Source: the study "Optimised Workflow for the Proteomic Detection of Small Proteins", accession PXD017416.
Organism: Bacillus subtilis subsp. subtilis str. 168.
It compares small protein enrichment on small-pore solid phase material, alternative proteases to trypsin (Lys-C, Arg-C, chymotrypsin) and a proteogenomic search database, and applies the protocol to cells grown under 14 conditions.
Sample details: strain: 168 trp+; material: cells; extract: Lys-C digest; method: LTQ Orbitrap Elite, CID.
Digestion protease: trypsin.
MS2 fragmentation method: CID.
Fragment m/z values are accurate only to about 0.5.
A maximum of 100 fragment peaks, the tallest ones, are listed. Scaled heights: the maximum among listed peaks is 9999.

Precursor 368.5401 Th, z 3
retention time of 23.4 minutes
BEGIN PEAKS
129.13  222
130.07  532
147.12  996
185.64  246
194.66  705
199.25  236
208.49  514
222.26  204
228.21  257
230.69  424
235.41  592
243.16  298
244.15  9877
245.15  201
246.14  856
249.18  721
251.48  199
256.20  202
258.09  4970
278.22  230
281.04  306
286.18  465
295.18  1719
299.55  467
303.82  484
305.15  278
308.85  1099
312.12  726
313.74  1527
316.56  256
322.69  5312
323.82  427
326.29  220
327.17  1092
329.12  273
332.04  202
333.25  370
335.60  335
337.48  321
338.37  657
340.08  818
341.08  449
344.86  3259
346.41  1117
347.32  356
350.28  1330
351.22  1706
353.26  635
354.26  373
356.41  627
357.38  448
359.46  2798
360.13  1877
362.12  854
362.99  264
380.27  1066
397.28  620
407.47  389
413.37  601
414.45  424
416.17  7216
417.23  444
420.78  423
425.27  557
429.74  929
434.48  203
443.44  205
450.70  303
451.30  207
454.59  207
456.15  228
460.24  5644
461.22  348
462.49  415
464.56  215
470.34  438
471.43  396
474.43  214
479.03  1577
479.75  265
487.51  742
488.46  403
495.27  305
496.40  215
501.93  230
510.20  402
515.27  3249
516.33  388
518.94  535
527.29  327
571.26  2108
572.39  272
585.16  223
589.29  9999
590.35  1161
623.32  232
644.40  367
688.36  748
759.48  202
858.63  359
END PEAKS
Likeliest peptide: TRSAVEDVVK (almost certain)
Mods: none
Molecular formula: C46H82N14O17
Monoisotopic mass: 1102.5982 Da
Explained intensity: 54%
Bonds covered: 5 of 9
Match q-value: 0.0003
Source protein: Putative NAD(P)H nitroreductase YfkO (yfkO, O34475)
Residues whose order the peaks leave open: T1-A4, D7-V8
Assigned peaks:
147.12: y1
246.14: y2
460.24: y4
589.29: y5
295.18: y5(2+)
688.36: y6
344.86: y6(2+)
416.17: b4
515.27: b5
322.69: b6(2+)
429.74: b8(2+)
479.03: b9(2+)
571.26: y5-H2O
313.74: b6-H2O(2+)
258.09: b2 or b5(2+)
327.17: b3-H2O or y3-H2O
380.27: b7(2+) or y7(2+)
417.23: b4 iso1
461.22: y4 iso1
516.33: b5 iso1
572.39: y5-H2O iso1
590.35: y5 iso1